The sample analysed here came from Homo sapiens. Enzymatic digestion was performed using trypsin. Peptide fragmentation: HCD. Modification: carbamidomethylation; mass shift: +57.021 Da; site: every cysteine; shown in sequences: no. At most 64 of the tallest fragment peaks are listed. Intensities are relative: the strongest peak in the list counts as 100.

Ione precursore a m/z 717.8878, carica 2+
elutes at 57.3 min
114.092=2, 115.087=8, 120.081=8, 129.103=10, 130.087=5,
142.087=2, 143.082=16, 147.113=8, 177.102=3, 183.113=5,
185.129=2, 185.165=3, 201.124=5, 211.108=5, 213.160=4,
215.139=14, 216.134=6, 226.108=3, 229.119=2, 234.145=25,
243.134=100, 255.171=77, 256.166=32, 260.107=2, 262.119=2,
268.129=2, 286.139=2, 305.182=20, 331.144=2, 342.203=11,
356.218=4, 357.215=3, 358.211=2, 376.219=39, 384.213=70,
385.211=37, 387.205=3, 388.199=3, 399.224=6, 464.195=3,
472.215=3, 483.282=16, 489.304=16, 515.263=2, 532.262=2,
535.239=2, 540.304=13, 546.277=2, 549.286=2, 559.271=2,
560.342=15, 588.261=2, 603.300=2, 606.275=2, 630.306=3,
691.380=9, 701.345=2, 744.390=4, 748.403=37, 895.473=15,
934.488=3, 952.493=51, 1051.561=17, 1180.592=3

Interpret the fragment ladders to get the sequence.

The precursor is at m/z 717.8878, its charge is 2+, and its neutral mass is 1433.761 Da.

y ions read from the C-terminal end; the starting point is water plus a proton (19.018):
y1 147.113: +128.095 = K
y2 234.145: +87.032 = S
y3 305.182: +71.037 = A
y4 376.219: +71.037 = A
y5 489.304: +113.085 = L/I
y6 560.342: +71.038 = A
y7 691.380: +131.038 = M
y8 748.403: +57.023 = G
y9 895.473: +147.070 = F
y10 952.493: +57.020 = G
y11 1051.561: +99.068 = V
From: last y ion; to: whole peptide (MH+); difference: 383.21 = an unresolved gap

b ladder (N-terminus first), start = proton (1.007):
b1 142.087: +141.080 = V with the terminal +42.01
b2 255.171: +113.084 = L/I
b3 384.213: +129.042 = E
b4 483.282: +99.069 = V
b5 540.304: +57.022 = G
b7 744.390: +204.086 = a gap (could be F + G, in either order)

The peptide matched here is (ac)-VLEVGFGMAIAASK; its mass is calculated as 1433.759 Da. Caveat: nothing in these steps tells L from I.

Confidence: 99%
Matched peaks: 243.134: internal LE, 255.171: b2, 384.213: b3, 952.493: y10, 376.219: y4, 748.403: y8, 256.166: internal AIA, 234.145: y2, 305.182: y3, 1051.561: y11, 483.282: b4, 489.304: y5, 143.082: internal AA, 895.473: y9, 560.342: y6, 215.139: internal LE-CO, 540.304: b5, 342.203: internal LEV, 129.103: y1-H2O, 691.380: y7, 120.081: Imm-F, 115.087: internal AA-CO, 147.113: y1, 399.224: internal LEVG, 216.134: y2-H2O, 201.124: internal EV-CO, 211.108: internal EV-H2O, 130.087: y1-NH3, 744.390: b7, 356.218: a3, 387.205: internal MAIA, 934.488: y10-H2O, 260.107: internal GMA, 185.129: internal AI, 268.129: internal EVG-H2O, 286.139: internal EVG, 229.119: internal EV, 358.211: y4-H2O, 142.087: b1, 262.119: internal GFG, 114.092: a1